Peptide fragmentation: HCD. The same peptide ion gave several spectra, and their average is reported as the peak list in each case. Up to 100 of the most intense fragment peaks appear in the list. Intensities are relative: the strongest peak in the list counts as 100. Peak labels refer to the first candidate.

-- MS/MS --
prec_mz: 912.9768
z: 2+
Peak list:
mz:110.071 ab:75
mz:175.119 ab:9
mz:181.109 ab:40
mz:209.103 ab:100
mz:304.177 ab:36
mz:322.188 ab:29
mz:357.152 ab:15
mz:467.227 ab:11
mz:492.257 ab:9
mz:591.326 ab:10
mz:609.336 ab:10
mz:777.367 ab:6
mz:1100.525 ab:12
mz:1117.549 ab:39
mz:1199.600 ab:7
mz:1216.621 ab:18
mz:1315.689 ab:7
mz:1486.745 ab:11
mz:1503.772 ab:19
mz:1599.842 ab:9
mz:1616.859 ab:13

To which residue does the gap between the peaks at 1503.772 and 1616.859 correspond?
The spacing of 113.087 matches leucine or isoleucine (L/I), whose residue mass is 113.084.

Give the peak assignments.
110.071 [imm(H)] | 181.109 [a2] | 209.103 [b2] | 304.177 [b3-H2O] | 322.188 [b3] | 357.152 [y3] | 492.257 [b5-H2O] | 591.326 [b6-H2O] | 609.336 [b6] | 777.367 [y7] | 1100.525 [y10-NH3] | 1117.549 [y10] | 1199.600 [y11-NH3] | 1216.621 [y11] | 1315.689 [y12] | 1486.745 [y14-NH3] | 1503.772 [y14] | 1616.859 [y15]

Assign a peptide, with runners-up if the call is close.
HAISTVVPSRPVSHHSN, very high, 99%

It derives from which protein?
RNA-binding protein Hfq (hfq, P0A6X3), residues 57 to 73.

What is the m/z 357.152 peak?
The peak at m/z 357.152 is y3: the last 3 residues (HSN), charge 1+.

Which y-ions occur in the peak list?
y3, y7, y10, y11, y12, y14 and y15.

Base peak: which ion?
At m/z 209.103: b2, corresponding to the first 2 residues (HA), charge 1+.